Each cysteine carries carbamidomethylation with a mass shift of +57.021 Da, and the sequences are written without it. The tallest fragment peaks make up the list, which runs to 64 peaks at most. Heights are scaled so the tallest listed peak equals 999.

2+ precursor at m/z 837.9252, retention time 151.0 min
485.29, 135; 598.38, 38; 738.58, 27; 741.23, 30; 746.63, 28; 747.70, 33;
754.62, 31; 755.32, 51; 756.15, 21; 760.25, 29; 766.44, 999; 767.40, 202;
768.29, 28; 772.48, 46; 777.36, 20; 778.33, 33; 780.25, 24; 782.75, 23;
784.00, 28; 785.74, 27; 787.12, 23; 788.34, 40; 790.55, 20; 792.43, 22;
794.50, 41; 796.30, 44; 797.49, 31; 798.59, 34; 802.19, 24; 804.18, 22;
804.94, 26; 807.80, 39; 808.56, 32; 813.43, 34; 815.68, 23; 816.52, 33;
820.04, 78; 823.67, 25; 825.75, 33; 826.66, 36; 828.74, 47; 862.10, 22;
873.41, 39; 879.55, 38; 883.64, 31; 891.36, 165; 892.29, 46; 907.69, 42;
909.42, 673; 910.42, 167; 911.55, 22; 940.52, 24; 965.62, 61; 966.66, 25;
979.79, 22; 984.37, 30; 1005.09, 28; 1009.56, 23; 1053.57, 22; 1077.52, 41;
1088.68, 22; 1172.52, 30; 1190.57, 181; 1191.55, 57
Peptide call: LMDDFSSLPALPQQL
Match confidence: 90%
Other possibilities: none
Calculated mass: 1673.8335 Da
Mass error: +1.4 ppm
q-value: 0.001
Organism: Homo sapiens
Ions assigned:
485.29,y4
598.38,y5
766.44,y7
767.40,y7 iso1
778.33,b7-18
796.30,b7
879.55,y8
891.36,b8-18
892.29,b8-18 iso1
909.42,b8
910.42,b8 iso1
1053.57,y10
1077.52,b10
1172.52,b11-18
1190.57,b11
1191.55,b11 iso1

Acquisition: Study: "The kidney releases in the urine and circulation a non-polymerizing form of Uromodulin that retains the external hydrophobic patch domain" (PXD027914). The analysed material came from Homo sapiens. Experimental condition: method: Orbitrap Fusion Lumos, chymotrypsin digest, CID. The digesting enzyme was chymotrypsin. Fragmentation: CID. Fragments were measured at unit resolution, so match them within 0.5 m/z.